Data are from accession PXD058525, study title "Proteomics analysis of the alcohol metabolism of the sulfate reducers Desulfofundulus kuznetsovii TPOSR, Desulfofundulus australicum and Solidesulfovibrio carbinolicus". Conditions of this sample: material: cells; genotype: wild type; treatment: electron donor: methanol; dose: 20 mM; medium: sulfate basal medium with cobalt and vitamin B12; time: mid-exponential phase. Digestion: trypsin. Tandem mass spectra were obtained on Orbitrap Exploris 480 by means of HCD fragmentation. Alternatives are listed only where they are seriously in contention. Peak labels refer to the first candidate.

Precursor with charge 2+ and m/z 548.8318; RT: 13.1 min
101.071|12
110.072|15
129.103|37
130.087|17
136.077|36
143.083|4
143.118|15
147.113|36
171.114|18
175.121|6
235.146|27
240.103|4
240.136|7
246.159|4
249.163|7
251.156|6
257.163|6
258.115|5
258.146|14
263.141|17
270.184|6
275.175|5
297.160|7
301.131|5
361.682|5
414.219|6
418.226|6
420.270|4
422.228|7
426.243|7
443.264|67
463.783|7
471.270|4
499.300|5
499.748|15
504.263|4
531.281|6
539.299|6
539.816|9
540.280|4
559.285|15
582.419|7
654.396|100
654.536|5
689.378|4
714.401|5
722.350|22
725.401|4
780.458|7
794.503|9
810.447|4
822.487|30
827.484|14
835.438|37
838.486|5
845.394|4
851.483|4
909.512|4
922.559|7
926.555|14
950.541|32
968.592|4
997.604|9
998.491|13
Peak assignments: y1 (147.113), y2 (275.175), y4 (443.264), y6 (714.401), y7 (827.484), y8 (926.555), y8²⁺ (463.783), y9 (997.604), y9²⁺ (499.300), b2 (171.114), b3 (270.184), b6 (654.396), b8 (822.487), b9 (950.541), y1-H2O (129.103), y1-NH3 (130.087), y2-H2O (257.163), y2-NH3 (258.146), y4-NH3 (426.243), y5-H2O (540.280), y7-NH3 (810.447), y8-NH3 (909.512), a2 (143.118), a9 (922.559), precursor-H2O²⁺ (539.816), int PAQ (297.160), imm(Q) (101.071)
Match: VAVLRDPAQK 0.99
Chemical formula: C48H85N15O14
Cleavages seen: 7 of 9
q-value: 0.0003
Source protein: Nitroreductase family protein (C3Y92_03150, A0A4P6HKA1)
Location: 48-57
Observed mass: 1095.649 Da
Order not fixed by the main ion series: R5-D6, P7-A8